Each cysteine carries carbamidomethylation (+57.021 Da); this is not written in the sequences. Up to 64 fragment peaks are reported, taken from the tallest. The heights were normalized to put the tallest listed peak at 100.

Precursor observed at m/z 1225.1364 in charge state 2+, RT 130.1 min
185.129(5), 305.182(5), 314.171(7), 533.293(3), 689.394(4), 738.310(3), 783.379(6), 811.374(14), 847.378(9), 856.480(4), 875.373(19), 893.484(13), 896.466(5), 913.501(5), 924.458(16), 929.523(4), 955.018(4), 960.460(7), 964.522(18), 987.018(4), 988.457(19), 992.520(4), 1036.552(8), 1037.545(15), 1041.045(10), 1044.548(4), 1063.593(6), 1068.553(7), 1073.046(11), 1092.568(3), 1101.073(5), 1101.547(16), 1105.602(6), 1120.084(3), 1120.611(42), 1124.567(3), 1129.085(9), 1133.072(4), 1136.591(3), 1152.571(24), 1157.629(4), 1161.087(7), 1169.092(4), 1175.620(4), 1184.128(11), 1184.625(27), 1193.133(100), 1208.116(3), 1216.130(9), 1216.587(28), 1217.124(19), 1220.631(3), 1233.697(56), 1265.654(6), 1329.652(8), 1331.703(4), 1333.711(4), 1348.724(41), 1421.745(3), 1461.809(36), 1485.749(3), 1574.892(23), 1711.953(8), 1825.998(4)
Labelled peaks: precursor-64(2+) = 1193.133, y12 = 1233.697, y11 = 1120.611, y13 = 1348.724, y14 = 1461.809, b10-64 = 1152.571, y15 = 1574.892, b8 = 988.457, b7 = 875.373, y9 = 964.522, b8-64 = 924.458, b9 = 1101.547, b9-64 = 1037.545, b7-64 = 811.374, y8 = 893.484, b19(2+) = 1073.046, precursor-18(2+) = 1216.130, a7 = 847.378, y16 = 1711.953, b11 = 1329.652, y19-64(2+) = 1036.552, y19(2+) = 1068.553, a8 = 960.460, b3 = 314.171, b11-64 = 1265.654, y10 = 1063.593, b2 = 185.129, y17(2+) = 913.501, y3 = 305.182, y20-64(2+) = 1101.073, y13-17 = 1331.703, y6 = 689.394, y17 = 1825.998, y20(2+) = 1133.072, y18(2+) = 987.018, y18-64(2+) = 955.018, y16(2+) = 856.480, b13-64 = 1421.745, b13 = 1485.749, y5 = 533.293, y20-17(2+) = 1124.567, b6 = 738.310
First choice: IAEYM(ox)NHLIDIGVAGFRIDASK
Assignment confidence: 0.50
Other candidates: IAEYM(ox)NHLIDIGVAGFRLDASK (0.50)
Leucine and isoleucine cannot be told apart here.
Neutral mass: 2448.258 Da

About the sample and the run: Sample species: Homo sapiens. Sample conditions: material: stimulated saliva; extract: LysC and trypsin digest; method: nano-LC C18 reversed phase, Q Exactive HF, top12 DDA HCD. Digested with trypsin. MS/MS fragmentation: HCD.